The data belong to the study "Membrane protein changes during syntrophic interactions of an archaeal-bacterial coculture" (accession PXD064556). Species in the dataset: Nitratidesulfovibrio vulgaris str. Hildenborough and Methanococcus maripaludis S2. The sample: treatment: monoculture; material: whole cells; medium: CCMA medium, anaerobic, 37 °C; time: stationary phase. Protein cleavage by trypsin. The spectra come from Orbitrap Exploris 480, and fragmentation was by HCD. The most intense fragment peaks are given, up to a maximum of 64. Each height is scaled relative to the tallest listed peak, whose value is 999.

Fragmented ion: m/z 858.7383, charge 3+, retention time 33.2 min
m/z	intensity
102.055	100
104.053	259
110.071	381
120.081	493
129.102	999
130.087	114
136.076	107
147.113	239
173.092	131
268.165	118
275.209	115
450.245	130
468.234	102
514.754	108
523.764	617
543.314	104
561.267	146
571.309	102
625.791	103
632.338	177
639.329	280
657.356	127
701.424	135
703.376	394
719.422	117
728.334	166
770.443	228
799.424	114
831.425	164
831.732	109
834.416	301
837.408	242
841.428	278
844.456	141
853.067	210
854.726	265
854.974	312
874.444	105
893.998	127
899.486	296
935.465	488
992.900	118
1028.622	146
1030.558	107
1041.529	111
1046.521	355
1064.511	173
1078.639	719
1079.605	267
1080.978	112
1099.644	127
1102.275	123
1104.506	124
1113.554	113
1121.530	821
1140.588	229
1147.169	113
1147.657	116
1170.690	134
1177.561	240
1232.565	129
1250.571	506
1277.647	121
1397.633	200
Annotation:
102.055,E immonium
104.053,M immonium
120.081,F immonium
129.102,y1-18
130.087,y1-17
147.113,y1
173.092,b2
268.165,b3-18
275.209,y2
450.245,b8(2+)
468.234,y8(2+)
514.754,b9-18(2+)
523.764,b9(2+)
543.314,b5
561.267,y10(2+)
625.791,y11(2+)
632.338,y5
657.356,b6
703.376,y6
770.443,b7
834.416,y7
837.408,precursor-64(3+)
853.067,precursor-17(3+)
899.486,b8
935.465,y8
1046.521,b9
1064.511,y9
1080.978,y18(2+)
1104.506,y10-17
1121.530,y10
1177.561,b10
1232.565,y11-18
1250.571,y11
1397.633,y12
Sequence: ATLKENLEM(+15.99)MFEGETMANNEKK - 0.99
Monoisotopic mass: 2573.1812 Da | Precursor mass error: +4.6 ppm | Intensity explained: 62% | Bonds covered: 17 of 21 | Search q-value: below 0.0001 | Protein: Rubrerythrin (MMP1136, Q6LY55) | Protein's organism: Methanococcus maripaludis | Precursor neutral mass: 2573.193 Da
Probably mixed in: KAEELLDQNVHPTIVVKGYQAAAQKAQELLK, 4+, precursor 858.98. Ions: b5 571.309, y6 701.424, b7 799.424, b9 1041.529, y10 1099.644, b10 1140.588, y11 1170.690, b11 1277.647